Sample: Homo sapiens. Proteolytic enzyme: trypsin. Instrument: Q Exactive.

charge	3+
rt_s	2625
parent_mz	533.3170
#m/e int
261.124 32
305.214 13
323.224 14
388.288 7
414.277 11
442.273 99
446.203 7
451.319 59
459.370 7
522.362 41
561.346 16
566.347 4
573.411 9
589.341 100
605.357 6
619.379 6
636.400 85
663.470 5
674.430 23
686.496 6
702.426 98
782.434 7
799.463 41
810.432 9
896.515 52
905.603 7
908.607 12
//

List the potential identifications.
[TMTpro]-HFIPYNAK[TMTpro]
Reliability: firm

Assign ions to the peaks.
589.341: b2, 442.273: b1, 702.426: b3, 636.400: y3, 451.319: y1, 896.515: y5, 522.362: y2, 261.124: int. PY, 674.430: a3, 561.346: a2, 305.214: intact tag, 414.277: a1, 446.203: int. PYNA, 782.434: y4-NH3, 619.379: y3-NH3

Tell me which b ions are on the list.
b1, b2 and b3.